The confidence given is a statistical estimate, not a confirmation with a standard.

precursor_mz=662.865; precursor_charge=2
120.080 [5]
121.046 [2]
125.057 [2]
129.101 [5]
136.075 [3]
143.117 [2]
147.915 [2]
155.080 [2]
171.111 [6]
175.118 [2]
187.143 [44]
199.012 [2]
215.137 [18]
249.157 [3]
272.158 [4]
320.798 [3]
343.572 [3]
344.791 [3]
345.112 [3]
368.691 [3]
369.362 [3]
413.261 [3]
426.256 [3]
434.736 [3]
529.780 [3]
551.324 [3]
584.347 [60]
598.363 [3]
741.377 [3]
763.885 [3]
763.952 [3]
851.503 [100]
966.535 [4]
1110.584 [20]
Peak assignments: 175.118: y1, 584.347: y5, 851.503: y8, 426.256: y8^2+, 966.535: y9, 1110.584: y11, 215.137: b2, 272.158: b3, 741.377: b8, 187.143: a2, 143.117: int. LG-28, 155.080: int. PG, 171.111: int. LG
Top candidate: TLGSDPGIPQLAR
Estimated confidence: 99%
Theoretical neutral mass: 1323.7147 Da
Cleavages seen: 6 of 12
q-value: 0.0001
Neutral mass: 1323.715 Da

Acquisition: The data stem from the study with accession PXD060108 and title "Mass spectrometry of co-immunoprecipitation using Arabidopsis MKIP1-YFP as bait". Species sampled: Arabidopsis thaliana. Sample details: strain: Col-0; extract: anti-YFP co-immunoprecipitate. Proteins were subjected to digestion with trypsin. The mass spectrometer used for acquisition was Q Exactive. The peak lists were processed by MaxQuant, which moves fragments of known charge to their 1+ m/z.